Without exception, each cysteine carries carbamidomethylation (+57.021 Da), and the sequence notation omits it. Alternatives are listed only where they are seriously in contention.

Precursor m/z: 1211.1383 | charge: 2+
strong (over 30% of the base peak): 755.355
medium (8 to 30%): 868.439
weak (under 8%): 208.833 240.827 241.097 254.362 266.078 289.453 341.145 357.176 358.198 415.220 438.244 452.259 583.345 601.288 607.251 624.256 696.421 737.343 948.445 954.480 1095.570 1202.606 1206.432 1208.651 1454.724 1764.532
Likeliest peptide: LDQILLNGNNITMLIPGGEGPEI (confidence 90%)
Modified residues: none
Molecular formula: C106H177N27O35S
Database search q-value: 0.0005
Taxon: Nematostella vectensis
Stretches of unproven order: L1-Q3, N7-N10, T12-L14, P16-G17, G18-E19, P21-I23
Peak labels:
y8	755.355
y9	868.439
y8-18	737.343
int PGGE	341.145
prec-17^2	1202.606
b5	583.345
y4	415.220
b11	1208.651
b6	696.421
y6	601.288
y3	358.198
b3	357.176
b10	1095.570
b4-18	452.259

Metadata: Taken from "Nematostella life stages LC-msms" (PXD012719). Sample origin: Nematostella vectensis. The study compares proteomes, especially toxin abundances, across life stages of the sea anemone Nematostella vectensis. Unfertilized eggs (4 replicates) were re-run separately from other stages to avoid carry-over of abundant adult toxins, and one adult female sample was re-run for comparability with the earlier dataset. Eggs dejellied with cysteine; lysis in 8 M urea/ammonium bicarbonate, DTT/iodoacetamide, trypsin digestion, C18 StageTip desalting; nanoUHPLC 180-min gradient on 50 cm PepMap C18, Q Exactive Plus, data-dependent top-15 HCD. The peptides come from proteins digested with trypsin. Where isotope peaks gave a fragment's charge, it was converted to its singly charged m/z.